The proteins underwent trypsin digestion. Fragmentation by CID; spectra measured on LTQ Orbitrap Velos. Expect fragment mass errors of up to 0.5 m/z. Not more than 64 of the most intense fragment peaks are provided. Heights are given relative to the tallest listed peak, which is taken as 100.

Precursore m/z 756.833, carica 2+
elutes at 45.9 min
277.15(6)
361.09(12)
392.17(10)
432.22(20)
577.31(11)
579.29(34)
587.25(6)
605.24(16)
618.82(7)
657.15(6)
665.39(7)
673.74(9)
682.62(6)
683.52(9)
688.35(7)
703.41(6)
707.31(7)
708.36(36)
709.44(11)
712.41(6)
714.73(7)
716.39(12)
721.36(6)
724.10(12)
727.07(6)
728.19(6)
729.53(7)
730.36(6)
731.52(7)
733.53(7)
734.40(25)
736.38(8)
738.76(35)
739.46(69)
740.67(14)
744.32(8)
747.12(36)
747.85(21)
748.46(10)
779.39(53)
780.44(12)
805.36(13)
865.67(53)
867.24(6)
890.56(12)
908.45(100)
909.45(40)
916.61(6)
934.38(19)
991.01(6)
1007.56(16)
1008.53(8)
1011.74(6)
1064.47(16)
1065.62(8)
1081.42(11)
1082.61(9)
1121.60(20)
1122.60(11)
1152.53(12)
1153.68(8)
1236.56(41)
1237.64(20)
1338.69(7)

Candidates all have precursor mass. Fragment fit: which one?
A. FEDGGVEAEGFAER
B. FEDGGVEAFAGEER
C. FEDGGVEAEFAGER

C. Matched b and y ions by option: 18 for A, 15 for B and 21 for C.

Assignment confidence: almost certain
Peaks accounted for: 277.15 -> b2; 361.09 -> y3; 392.17 -> b3; 432.22 -> y4; 577.31 -> a6; 579.29 -> y5; 587.25 -> b6-18; 605.24 -> b6; 618.82 -> y12^2; 683.52 -> y13^2; 708.36 -> y6; 709.44 -> y6 isotope; 716.39 -> b7-18; 734.40 -> b7; 747.85 -> precursor-18^2; 779.39 -> y7; 780.44 -> y7 isotope; 805.36 -> b8; 908.45 -> y8; 909.45 -> y8 isotope; 934.38 -> b9; 1007.56 -> y9; 1008.53 -> y9 isotope; 1064.47 -> y10; 1065.62 -> y10 isotope; 1081.42 -> b10; 1082.61 -> b10 isotope; 1121.60 -> y11; 1122.60 -> y11 isotope; 1152.53 -> b11; 1153.68 -> b11 isotope; 1236.56 -> y12; 1237.64 -> y12 isotope; 1338.69 -> b13